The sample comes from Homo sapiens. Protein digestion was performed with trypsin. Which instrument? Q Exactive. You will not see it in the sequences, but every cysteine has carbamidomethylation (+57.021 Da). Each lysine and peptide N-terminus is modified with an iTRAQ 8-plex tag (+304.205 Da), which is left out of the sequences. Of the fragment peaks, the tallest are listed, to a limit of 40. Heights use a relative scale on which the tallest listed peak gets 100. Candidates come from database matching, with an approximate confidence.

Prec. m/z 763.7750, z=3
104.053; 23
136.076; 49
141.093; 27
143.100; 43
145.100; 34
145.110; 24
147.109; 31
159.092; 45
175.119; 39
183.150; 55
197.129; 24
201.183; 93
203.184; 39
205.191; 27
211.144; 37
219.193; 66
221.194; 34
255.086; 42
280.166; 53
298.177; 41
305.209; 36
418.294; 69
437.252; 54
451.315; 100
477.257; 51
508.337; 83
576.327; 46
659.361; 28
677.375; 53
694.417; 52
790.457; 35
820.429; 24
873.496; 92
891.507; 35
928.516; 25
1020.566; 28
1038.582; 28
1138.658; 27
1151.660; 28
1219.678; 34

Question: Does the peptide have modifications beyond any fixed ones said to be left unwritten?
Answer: No, none to report.

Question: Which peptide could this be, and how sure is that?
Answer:
1. GDVTLTFLPLSFWGK, 99%

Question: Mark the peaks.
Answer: 451.315 [y1], 873.496 [b6-H2O], 508.337 [y2], 183.150 [int(LP-CO)], 280.166 [int(PLS-H2O)], 677.375 [b4], 694.417 [y3], 477.257 [b2], 576.327 [b3], 159.092 [immonium W], 298.177 [int(PLS)], 211.144 [int(LP)], 305.209 [cleaved tag], 790.457 [b5], 891.507 [b6], 1038.582 [b7], 659.361 [b4-H2O], 1020.566 [b7-H2O], 1151.660 [b8], 1138.658 [y7], 928.516 [y5]